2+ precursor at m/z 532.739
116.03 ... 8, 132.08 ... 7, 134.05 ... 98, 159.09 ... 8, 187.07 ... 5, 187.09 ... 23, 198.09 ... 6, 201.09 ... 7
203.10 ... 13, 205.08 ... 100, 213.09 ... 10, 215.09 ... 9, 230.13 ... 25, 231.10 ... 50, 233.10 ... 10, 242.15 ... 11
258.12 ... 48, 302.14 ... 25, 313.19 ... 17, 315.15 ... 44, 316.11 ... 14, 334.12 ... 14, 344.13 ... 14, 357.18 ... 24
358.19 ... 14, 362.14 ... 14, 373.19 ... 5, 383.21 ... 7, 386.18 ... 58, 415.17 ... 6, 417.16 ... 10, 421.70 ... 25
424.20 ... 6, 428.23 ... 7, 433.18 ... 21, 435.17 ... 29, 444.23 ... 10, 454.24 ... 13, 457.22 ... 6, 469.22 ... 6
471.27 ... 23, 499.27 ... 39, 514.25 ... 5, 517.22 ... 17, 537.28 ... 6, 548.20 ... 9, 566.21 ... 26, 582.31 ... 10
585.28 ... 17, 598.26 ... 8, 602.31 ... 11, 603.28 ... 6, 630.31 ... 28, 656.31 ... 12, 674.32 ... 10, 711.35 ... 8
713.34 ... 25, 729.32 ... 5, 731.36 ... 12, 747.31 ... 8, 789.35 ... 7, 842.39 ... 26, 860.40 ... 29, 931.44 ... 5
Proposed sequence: AWGAIMTEAD
Confidence: 99%
Could also be: none in contention
Calculated mass: 1063.4644 Da
Backbone bonds with an ion: 8 of 9
From protein: Protein kinase C and casein kinase substrate in neurons protein 1 (PACSIN1, Q9BY11)
Protein's organism: Homo sapiens
Observed mass: 1063.463 Da
Order taken from the database: A1-W2
Annotation:
116.03  y1-H2O
134.05  y1
159.09  imm. W
187.07  y2-H2O
201.09  EA internal
203.10  TE-CO internal
205.08  y2
213.09  TE-H2O internal
215.09  MT-H2O internal
230.13  a2
231.10  TE internal
233.10  MT internal
242.15  GAI internal
258.12  b2
302.14  TEA internal
315.15  b3
316.11  y3-H2O
334.12  y3
344.13  MTE-H2O internal
358.19  a4
362.14  MTE internal
373.19  GAIM internal
386.18  b4
417.16  y4-H2O
428.23  WGAI internal
433.18  MTEA internal
435.17  y4
471.27  a5
499.27  b5
548.20  y5-H2O
566.21  y5
602.31  a6
630.31  b6
713.34  b7-H2O
731.36  b7
789.35  y8-H2O
842.39  b8-H2O
860.40  b8
931.44  b9

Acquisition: Source species: Homo sapiens. The fragments were produced by HCD.